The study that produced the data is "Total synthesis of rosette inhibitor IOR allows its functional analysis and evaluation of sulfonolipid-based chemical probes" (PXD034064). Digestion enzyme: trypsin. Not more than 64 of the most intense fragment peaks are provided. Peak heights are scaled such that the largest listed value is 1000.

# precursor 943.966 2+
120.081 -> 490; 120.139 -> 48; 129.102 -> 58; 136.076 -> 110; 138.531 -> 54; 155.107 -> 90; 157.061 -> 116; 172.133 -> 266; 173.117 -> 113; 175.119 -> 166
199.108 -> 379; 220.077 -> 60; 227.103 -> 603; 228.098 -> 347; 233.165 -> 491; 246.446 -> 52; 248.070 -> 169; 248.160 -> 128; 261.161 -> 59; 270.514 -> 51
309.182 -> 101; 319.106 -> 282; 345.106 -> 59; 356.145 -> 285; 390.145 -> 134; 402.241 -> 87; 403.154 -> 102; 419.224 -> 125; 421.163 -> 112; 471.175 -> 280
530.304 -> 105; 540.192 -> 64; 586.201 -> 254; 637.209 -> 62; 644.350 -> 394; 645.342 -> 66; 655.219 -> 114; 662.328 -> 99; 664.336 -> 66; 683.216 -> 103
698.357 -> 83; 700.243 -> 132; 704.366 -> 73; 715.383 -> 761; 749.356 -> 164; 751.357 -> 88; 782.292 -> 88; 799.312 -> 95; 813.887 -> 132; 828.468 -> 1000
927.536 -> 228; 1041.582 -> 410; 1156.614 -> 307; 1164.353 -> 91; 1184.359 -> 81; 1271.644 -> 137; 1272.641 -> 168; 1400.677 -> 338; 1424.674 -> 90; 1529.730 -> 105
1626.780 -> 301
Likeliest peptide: FIPEEDDNVLANQNIR, high
Modified residues: none
Elemental formula: C81H127N23O29
Calculated mass: 1885.9170 Da
Share of listed intensity explained: 67%
Bond coverage: 13 of 15
Measured neutral mass: 1885.917 Da
Order not fixed by the main ion series: F1-I2, N14-I15
Fragment matches: {"y1": 175.119, "y3": 402.241, "y4": 530.304, "y5": 644.350, "y6": 715.383, "y7": 828.468, "y8": 927.536, "y9": 1041.582, "y10": 1156.614, "y11": 1271.644, "y12": 1400.677, "y13": 1529.730, "y14": 1626.780, "y14++": 813.887, "b2": 261.161, "y6-NH3": 698.357, "a2": 233.165, "internal PE-CO": 199.108, "internal PE": 227.103, "internal DDN": 345.106, "internal PEE": 356.145, "internal PEED": 471.175, "internal PEEDD": 586.201, "internal PEEDDN": 700.243, "F immonium": 120.081, "y11 13C": 1272.641}